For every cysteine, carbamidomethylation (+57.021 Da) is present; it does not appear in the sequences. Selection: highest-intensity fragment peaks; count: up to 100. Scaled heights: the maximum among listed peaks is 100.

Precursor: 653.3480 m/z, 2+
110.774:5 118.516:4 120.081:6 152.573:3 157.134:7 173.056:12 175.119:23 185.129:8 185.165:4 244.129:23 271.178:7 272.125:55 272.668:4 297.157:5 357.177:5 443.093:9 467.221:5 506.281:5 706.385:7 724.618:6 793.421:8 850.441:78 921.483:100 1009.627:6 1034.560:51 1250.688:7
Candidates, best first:
1. DGVIAGSSLSMIR (0.99)
Modifications: none
Elemental formula: C54H96N16O19S
Theoretical neutral mass: 1304.6758 Da
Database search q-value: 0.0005
Source protein: N-acetylglucosamine-6-phosphate deacetylase (HMPREF9195_01385, A0AA87NU25)
Protein positions: 312-324
Measured neutral mass: 1304.681 Da
Labelled peaks: int IA-CO (157.134) | b2 (173.056) | y1 (175.119) | int IA (185.129) | a3 (244.129) | y2-NH3 (271.178) | b3 (272.125) | y4 (506.281) | y6 (706.385) | y7 (793.421) | y8 (850.441) | y9 (921.483) | y10 (1034.560)

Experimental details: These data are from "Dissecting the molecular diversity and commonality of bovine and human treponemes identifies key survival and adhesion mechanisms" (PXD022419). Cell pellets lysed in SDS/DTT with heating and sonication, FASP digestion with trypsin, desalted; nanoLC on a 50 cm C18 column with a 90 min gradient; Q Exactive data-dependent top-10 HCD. The sample: material: cell pellet. The proteins had been digested by trypsin. Measurements were performed with Q Exactive as the instrument.